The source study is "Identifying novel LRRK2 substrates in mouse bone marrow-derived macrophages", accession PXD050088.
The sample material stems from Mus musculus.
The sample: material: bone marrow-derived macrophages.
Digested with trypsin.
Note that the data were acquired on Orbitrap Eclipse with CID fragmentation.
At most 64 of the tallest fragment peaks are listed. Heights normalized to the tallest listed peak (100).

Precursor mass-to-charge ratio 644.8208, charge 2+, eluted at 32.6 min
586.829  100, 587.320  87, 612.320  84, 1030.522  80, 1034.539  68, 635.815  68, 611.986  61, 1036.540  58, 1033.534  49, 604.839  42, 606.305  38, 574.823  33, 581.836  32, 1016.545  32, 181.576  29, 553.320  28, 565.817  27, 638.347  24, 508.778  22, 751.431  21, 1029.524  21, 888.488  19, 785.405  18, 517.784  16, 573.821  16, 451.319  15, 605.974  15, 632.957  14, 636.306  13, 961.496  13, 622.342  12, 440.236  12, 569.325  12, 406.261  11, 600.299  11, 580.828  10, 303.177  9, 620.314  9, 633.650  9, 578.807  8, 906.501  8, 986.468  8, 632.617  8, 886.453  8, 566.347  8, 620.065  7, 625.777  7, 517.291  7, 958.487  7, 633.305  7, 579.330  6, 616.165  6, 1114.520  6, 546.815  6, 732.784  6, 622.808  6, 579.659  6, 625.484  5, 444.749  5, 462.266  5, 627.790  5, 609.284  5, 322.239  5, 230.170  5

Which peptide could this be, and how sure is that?
[TMTpro]-TYS[Phospho]LHQR, secure, 99%

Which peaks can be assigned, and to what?
303.18 = y2; 406.26 = b1; 440.24 = y3; 444.75 = b5-H3PO4++; 508.78 = b6-H3PO4++; 553.32 = y4; 569.33 = b2; 622.34 = y5-H3PO4; 635.82 = precursor-H2O++; 636.31 = precursor-NH3++; 638.35 = b3-H3PO4; 751.43 = b4-H3PO4; 785.41 = y6-H3PO4; 888.49 = b5-H3PO4; 986.47 = b5; 1016.55 = b6-H3PO4; 1114.52 = b6

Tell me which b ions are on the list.
b1, b2, b5 and b6.

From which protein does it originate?
NHS-like protein 3 (Nhsl3, A2A7S8), residues 443 to 449.

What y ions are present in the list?
y2, y3 and y4.